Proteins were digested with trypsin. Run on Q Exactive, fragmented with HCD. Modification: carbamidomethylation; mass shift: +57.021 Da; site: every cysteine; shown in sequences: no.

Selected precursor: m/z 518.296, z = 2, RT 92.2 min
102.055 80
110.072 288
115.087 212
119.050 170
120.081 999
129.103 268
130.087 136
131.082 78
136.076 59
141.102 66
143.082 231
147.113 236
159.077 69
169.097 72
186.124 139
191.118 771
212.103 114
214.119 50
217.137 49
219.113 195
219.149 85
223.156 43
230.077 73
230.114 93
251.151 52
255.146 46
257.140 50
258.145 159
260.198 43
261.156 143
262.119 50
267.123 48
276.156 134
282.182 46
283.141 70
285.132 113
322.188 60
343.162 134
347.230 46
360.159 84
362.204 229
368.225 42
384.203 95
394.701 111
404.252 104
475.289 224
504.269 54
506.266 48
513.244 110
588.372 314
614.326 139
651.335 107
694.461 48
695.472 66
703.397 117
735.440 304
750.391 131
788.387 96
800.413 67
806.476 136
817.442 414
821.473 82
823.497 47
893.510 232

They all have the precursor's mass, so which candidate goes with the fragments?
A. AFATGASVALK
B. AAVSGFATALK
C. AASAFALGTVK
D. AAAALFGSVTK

Option C.

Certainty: 98%
Fragment assignments:
ion	m/z
a2	115.087
Imm-F	120.081
y1-H2O	129.103
y1-NH3	130.087
b2	143.082
y1	147.113
b3-H2O	212.103
b3	230.114
internal GTV	258.145
b4-H2O	283.141
y3	347.230
y7 2+	368.225
y4	404.252
y6	588.372
b7-H2O	614.326
y7	735.440
y8	806.476
y9	893.510